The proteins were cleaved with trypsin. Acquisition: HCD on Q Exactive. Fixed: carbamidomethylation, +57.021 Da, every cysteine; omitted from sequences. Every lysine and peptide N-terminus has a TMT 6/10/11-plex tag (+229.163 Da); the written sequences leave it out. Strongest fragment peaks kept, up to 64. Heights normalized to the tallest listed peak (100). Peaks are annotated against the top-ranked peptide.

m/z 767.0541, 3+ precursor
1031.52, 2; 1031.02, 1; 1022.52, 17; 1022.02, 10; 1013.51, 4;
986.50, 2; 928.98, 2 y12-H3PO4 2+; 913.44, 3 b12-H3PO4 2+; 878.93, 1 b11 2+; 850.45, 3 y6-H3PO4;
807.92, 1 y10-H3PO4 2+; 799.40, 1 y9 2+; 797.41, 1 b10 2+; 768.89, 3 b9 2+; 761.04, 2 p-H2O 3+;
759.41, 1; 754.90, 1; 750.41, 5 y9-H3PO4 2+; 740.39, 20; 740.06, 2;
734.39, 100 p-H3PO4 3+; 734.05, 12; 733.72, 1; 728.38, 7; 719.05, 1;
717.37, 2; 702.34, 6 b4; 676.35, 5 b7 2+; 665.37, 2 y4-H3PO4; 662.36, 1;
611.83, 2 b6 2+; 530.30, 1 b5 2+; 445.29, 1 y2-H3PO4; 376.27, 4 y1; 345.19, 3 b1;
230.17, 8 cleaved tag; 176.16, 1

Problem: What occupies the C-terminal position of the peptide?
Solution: K (lysine).

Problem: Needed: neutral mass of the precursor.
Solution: Neutral mass: 2298.140 Da; formula: (m/z − 1.00728) × 3.

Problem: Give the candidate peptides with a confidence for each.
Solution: DIEDKYEGQGYS(ph)K
Reliability: near certain

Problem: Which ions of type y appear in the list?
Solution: y1 and y9.

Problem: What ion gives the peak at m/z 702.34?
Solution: That's b4 at m/z 702.34, in other words the first 4 residues (DIED), charge 1+.

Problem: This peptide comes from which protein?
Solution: Tryptophan--tRNA ligase (trpS, Q97LD6), residues 260 to 272.

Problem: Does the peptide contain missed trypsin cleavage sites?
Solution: Number missed: 1, directly after K5.